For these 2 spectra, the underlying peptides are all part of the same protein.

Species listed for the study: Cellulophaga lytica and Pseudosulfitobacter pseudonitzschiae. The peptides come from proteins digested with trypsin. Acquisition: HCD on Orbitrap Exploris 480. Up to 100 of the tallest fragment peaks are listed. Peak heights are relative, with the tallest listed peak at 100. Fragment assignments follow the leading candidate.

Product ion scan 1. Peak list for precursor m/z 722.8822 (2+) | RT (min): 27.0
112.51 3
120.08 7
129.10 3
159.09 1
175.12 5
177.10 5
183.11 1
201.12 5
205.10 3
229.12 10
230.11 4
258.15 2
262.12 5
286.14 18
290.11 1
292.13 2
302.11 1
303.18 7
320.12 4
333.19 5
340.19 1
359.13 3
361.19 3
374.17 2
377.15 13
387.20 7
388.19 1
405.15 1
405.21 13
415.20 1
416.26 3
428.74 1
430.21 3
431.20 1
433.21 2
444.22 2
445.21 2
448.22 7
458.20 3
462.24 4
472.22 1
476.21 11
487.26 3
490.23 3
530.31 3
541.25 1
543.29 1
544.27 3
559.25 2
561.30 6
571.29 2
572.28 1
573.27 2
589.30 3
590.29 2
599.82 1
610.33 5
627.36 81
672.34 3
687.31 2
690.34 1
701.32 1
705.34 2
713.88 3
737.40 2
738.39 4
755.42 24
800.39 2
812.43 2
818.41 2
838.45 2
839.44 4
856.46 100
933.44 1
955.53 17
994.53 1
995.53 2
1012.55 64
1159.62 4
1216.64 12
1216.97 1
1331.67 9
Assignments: {"F immonium": 120.08, "y1": 175.12, "int. GF-CO": 177.10, "a2": 201.12, "int. GF": 205.10, "b2": 229.12, "int. TQ": 230.11, "a3": 258.15, "int. GFG": 262.12, "b3": 286.14, "y2": 303.18, "int. DGF": 320.12, "int. GFGV": 361.19, "int. DGFG": 377.15, "a4": 405.21, "b4-H2O": 415.20, "y3": 416.26, "y7 2+": 428.74, "b4": 433.21, "a5": 462.24, "b5-H2O": 472.22, "b5": 490.23, "y4": 530.31, "a6": 561.30, "b6-H2O": 571.29, "b6": 589.30, "y11-H2O 2+": 599.82, "y5-NH3": 610.33, "y5": 627.36, "b7-H2O": 672.34, "b7": 690.34, "prec-H2O 2+": 713.88, "y6-NH3": 738.39, "y6": 755.42, "b8-H2O": 800.39, "b8": 818.41, "y7-H2O": 838.45, "y7-NH3": 839.44, "y7": 856.46, "y8": 955.53, "y9-NH3": 995.53, "y9": 1012.55, "y10": 1159.62, "y11": 1216.64, "y12": 1331.67}
ID: IDGFGVTQPNIQR 0.99

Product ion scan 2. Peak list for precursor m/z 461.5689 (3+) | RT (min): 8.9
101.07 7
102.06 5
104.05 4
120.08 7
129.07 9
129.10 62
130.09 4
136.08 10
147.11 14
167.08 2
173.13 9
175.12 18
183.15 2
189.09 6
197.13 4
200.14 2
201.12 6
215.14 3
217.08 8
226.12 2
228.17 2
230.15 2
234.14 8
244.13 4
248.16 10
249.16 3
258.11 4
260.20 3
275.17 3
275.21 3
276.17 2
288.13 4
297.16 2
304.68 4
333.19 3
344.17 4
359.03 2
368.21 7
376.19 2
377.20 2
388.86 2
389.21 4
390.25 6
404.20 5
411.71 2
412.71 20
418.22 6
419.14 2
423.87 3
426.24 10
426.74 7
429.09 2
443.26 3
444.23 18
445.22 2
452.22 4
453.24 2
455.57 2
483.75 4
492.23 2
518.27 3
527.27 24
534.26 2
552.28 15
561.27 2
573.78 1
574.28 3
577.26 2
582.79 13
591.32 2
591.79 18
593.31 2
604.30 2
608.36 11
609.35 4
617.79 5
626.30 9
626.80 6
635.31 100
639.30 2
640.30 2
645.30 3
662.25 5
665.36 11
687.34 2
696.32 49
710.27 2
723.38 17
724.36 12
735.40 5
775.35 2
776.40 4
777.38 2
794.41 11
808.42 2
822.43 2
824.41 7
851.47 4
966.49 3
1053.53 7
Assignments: {"E immonium": 102.06, "F immonium": 120.08, "a2": 173.13, "y1": 175.12, "b2": 201.12, "y5 2+": 304.68, "y3": 390.25, "int. SESD": 419.14, "y11 3+": 423.87, "y7 2+": 426.24, "y8 2+": 483.75, "y9-H2O 2+": 518.27, "y9 2+": 527.27, "y10-H2O 2+": 582.79, "y5-NH3": 591.32, "y10 2+": 591.79, "y5": 608.36, "y11-H2O 2+": 626.30, "y11-NH3 2+": 626.80, "y11 2+": 635.31, "y6": 723.38, "b7": 775.35, "y7": 851.47, "y8": 966.49, "y9": 1053.53}
ID: ISESDKDFASKR 0.99
Probable second peptide in the scan: VKGFDETK, charge 2, m/z 462.25; its peaks: y1 147.11, b2 228.17, y2 248.16, y3 377.20, y4 492.23, y5 639.30, y6 696.32, b7 777.38, y7 824.41

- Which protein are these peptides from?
  Multifunctional fusion protein (secD, F0RGC4, Cellulophaga lytica).

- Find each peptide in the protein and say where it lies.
  ISESDKDFASKR (43-54), IDGFGVTQPNIQR (201-213).

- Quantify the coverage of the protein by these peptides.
  3%, that is 25 of 999 residues.